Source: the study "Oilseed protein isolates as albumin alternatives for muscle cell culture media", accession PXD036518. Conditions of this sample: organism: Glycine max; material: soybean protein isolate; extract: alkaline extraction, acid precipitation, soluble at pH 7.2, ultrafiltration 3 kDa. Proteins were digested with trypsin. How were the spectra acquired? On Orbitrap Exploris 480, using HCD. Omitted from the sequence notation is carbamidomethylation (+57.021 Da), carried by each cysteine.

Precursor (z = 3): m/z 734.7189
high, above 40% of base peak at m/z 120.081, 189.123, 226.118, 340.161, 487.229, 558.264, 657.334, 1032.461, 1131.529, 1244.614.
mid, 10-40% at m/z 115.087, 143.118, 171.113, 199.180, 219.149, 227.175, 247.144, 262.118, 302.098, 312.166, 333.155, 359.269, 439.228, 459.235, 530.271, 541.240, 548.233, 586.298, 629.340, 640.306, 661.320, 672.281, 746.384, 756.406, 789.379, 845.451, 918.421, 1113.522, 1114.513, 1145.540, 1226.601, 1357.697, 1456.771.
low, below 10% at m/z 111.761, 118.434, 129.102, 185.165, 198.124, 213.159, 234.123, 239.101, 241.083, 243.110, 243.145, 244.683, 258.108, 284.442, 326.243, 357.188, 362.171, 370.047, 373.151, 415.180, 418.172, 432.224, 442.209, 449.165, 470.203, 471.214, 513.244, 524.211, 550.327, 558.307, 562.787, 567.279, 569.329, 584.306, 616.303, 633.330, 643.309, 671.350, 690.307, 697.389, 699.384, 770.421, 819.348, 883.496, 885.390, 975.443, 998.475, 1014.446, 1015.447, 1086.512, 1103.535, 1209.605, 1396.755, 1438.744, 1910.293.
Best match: VFDGELQEGGVLIVPQNFAVA
Confidence: 0.99
PTMs: none
Molecular formula: C101H156N24O31
Calculated monoisotopic mass: 2201.1368 Da
Precursor mass error: -0.9 ppm
Backbone bonds with an ion: 13 of 20
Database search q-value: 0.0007
Protein match: Glycinin G2 (GY2, P04405)
Fragment annotation:
mz,ion
340.161,internal PQN
120.081,imm F
1131.529,b11
1032.461,b10
189.123,y2
558.264,internal PQNFA
487.229,internal PQNF
657.334,internal PQNFAV
1244.614,b12
746.384,y7
219.149,a2
918.421,b8
247.144,b2
1357.697,b13
1456.771,b14
333.155,internal NFA
789.379,b7
845.451,y8
171.113,y2-18
1114.513,b11-17
302.098,internal DGE
661.320,b6
548.233,b5
439.228,internal VPQN
1226.601,b12-18
1113.522,b11-18
1015.447,b10-18 isotope
1103.535,a11
362.171,b3
975.443,b9
432.224,internal NFAV
1014.446,b10-18
326.243,internal VLI
643.309,b6-18
415.180,internal DGEL
1438.744,b14-18
1396.755,y14-17
449.165,internal FDGE